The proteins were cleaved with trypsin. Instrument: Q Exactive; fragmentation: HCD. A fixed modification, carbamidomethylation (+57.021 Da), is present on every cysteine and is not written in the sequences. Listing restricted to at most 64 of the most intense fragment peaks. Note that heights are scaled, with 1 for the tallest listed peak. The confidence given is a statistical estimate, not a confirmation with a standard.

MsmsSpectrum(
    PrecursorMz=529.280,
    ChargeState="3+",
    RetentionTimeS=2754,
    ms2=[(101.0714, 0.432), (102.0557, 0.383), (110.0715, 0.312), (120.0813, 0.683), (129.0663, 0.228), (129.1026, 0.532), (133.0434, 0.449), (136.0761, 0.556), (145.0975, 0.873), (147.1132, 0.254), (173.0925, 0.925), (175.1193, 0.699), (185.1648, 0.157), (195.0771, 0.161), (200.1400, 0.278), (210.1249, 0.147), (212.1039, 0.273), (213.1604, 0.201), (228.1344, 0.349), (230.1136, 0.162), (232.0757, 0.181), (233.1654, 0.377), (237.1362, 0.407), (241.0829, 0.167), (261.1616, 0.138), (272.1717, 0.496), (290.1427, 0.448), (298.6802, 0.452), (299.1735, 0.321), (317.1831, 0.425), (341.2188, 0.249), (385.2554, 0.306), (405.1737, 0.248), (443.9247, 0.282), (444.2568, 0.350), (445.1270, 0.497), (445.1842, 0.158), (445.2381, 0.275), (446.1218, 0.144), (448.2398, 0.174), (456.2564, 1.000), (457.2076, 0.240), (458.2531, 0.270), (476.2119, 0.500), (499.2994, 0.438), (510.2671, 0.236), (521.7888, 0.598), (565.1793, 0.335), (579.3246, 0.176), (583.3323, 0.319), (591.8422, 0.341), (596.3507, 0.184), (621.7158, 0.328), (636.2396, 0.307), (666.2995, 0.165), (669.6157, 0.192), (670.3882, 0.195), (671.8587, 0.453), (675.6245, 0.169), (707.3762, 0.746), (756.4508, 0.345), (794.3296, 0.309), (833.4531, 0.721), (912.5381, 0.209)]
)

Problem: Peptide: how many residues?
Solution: Residue count: 15.

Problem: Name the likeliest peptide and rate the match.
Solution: TAACQAAGVAVKPWR, secure, 99%

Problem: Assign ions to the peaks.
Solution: 101.0714 is imm. Q, 133.0434 is imm. C(cam), 145.0975 is a2, 173.0925 is b2, 175.1193 is y1, 228.1344 is AGV internal, 299.1735 is AAGV internal, 448.2398 is y12 3+, 458.2531 is y3, 583.3323 is y11-NH3 2+, 591.8422 is y11 2+, 671.8587 is y12 2+, 707.3762 is y13 2+, 756.4508 is y6, 912.5381 is y8